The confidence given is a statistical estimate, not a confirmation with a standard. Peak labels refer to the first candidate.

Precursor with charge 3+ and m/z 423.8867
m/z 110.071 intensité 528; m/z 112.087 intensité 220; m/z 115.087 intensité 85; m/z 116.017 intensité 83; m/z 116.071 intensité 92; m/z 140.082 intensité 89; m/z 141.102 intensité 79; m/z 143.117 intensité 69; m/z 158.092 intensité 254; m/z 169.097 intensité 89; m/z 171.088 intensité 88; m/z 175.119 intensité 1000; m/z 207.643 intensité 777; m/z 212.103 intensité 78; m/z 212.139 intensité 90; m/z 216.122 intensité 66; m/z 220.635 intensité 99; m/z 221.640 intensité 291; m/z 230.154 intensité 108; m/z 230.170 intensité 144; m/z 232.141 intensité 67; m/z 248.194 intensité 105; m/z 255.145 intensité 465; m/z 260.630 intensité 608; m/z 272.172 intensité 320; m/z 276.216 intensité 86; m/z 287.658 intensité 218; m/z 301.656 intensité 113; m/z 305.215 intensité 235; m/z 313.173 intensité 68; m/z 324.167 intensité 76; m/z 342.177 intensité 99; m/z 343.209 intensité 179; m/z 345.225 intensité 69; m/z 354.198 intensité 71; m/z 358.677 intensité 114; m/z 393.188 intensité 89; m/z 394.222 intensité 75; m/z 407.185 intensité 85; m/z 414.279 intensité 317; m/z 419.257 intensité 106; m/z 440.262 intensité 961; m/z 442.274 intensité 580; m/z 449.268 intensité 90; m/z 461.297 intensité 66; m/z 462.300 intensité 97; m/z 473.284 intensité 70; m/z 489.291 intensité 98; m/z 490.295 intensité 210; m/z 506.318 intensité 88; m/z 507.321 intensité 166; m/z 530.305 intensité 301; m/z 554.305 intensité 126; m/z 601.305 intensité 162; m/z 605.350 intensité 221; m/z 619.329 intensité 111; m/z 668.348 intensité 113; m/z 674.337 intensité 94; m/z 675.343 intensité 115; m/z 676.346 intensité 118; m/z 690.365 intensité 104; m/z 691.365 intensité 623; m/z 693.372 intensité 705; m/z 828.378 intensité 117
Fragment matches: [(110.071, "Imm-H"), (112.087, "Imm-R-NH3"), (141.102, "internal PA-CO"), (158.092, "y1-NH3"), (169.097, "internal PA"), (175.119, "y1"), (212.103, "internal NP"), (220.635, "y4^2"), (221.640, "b1^2"), (255.145, "y2-NH3"), (272.172, "y2"), (301.656, "b2^2"), (305.215, "whole tag"), (343.209, "y3"), (358.677, "b3^2"), (407.185, "b4-NH3^2"), (414.279, "a1"), (440.262, "y4"), (442.274, "b1"), (554.305, "y5"), (668.348, "y6"), (828.378, "y7")]
Suggested sequence: (tmtpro)-HC(cam)NNPAPR
Confidence: 99%
Also possible: n/a
Chemical formula: C46[13C]7H85N17[15N]2O15S
Calculated monoisotopic mass: 1268.6369 Da
Mass error: +1.1 ppm
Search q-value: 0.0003
Protein: A disintegrin and metalloproteinase with thrombospondin motifs 5 (ADAMTS5, Q9UNA0)
Position in protein: 593-600
Residues the ladder does not order: none

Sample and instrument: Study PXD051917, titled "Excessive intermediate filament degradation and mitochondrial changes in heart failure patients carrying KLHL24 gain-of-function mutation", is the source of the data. The biological source of the sample is Homo sapiens. The peptides come from proteins digested with trypsin. The spectra come from Orbitrap Exploris 480, and fragmentation was by HCD.